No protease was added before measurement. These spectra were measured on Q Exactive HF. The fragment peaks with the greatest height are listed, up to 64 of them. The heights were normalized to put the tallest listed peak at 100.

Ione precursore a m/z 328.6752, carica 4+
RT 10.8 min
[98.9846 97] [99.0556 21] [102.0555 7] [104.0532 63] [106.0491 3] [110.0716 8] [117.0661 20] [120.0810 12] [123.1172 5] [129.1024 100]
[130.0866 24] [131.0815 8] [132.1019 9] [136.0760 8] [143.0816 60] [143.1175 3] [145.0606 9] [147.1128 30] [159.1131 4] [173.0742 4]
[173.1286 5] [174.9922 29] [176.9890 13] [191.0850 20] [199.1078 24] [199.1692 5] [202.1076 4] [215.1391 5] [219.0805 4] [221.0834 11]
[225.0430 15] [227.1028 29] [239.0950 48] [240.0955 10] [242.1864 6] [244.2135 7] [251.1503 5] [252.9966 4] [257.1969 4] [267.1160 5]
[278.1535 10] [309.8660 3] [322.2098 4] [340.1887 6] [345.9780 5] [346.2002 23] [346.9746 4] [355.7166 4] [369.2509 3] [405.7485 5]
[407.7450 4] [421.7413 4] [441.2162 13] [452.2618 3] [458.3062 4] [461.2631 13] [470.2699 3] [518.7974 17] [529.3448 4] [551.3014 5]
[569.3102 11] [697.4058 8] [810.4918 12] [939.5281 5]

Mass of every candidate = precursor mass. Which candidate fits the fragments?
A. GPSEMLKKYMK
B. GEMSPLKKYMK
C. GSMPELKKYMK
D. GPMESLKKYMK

Selected: C, GSMPELKKYMK.

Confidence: 99%
What each peak is:
147.1128  y_1
278.1535  y_2
441.2162  y_3
569.3102  y_4
697.4058  y_5
810.4918  y_6
405.7485  y_6(2+)
939.5281  y_7
470.2699  y_7(2+)
518.7974  y_8(2+)
346.2002  y_8(3+)
145.0606  b_2
129.1024  y_1-H2O
130.0866  y_1-NH3
551.3014  y_4-H2O
461.2631  y_7-H2O(2+)
117.0661  a_2
340.1887  int PEL
102.0555  Imm-E
104.0532  Imm-M
136.0760  Imm-Y